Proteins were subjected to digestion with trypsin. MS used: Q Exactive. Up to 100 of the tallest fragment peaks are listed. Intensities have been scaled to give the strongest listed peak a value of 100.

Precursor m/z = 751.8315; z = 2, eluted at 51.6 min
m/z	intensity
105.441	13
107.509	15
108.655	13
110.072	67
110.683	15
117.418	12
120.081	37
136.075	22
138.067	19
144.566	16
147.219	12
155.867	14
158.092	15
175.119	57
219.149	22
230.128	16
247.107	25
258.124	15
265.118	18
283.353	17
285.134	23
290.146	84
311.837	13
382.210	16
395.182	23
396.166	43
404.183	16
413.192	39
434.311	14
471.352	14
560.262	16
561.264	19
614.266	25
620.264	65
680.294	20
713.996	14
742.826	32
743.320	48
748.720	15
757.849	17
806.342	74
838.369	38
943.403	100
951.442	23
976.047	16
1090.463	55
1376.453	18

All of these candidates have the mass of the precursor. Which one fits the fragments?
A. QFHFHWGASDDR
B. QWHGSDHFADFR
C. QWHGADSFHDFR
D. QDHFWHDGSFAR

Which one? A, QFHFHWGASDDR. b and y ions that find a matching peak: 9 for A, 1 for B, 1 for C and 2 for D.

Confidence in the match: 0.99
Marked peaks: H immonium = 110.072, F immonium = 120.081, y1-NH3+ = 158.092, y1+ = 175.119, b2-H2O+ = 258.124, int(FH) = 285.134, y2+ = 290.146, b3-H2O+ = 395.182, b3-NH3+ = 396.166, b3+ = 413.192, b4+ = 560.262, y10++ = 614.266, y6+ = 620.264, b5-NH3+ = 680.294, precursor-H2O++ = 742.826, precursor-NH3++ = 743.320, y7+ = 806.342, y8+ = 943.403, y9+ = 1090.463